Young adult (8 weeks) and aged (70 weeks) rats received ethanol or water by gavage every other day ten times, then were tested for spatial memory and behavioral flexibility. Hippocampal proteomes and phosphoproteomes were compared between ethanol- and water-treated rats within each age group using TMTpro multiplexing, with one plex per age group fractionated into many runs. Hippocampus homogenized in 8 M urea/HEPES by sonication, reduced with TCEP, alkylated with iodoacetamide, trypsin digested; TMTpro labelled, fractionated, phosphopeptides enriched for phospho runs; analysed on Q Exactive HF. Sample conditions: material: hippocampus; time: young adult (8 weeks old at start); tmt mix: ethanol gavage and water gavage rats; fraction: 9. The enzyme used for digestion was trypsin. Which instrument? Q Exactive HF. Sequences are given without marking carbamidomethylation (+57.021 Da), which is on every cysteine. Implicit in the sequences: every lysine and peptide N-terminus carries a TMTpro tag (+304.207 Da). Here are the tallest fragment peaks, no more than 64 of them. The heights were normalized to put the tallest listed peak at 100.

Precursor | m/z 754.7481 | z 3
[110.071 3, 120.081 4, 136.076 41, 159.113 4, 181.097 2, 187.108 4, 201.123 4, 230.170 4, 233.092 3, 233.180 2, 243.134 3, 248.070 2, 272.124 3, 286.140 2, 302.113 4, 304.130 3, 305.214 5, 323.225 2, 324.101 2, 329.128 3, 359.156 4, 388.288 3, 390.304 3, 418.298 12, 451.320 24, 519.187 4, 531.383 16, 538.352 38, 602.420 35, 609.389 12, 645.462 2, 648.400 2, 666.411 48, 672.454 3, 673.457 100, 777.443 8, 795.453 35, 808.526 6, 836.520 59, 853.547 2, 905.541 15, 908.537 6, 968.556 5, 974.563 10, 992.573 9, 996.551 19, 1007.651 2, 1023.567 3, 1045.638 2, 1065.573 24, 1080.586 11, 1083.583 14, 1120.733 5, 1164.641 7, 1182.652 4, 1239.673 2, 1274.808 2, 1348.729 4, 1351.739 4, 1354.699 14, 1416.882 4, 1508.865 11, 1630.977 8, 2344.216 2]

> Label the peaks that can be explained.
451.32: y1 +K | 538.35: y2 +S | 609.39: y3 +A | 666.41: y4 +G | 795.45: y5 +E | 908.54: y6 +I | 1023.57: y7 +D | 1080.59: y8 +G | 418.30: b1 +L | 531.38: b2 +I | 602.42: b3 +A | 673.46: b4 +A | 836.52: b5 +Y | 996.55: b6 +C | 1083.58: b7 +S | 1182.65: b8 +V | 1239.67: b9 +G | 1354.70: b10 +D | 648.40: y4-H2O | 777.44: y5-H2O | 1065.57: b7-H2O | 1164.64: b8-H2O | 390.30: a1 | 645.46: a4 | 808.53: a5 | 968.56: a6 | 159.11: int. SV-CO | 187.11: int. SV | 243.13: int. IE | 248.07: int. CS | 272.12: int. VGD | 286.14: int. GDI | 324.10: int. YC | 359.16: int. SVGD | 136.08: immonium Y | 305.21: whole tag

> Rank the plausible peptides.
LIAAYCSVGDIEGASK [99%]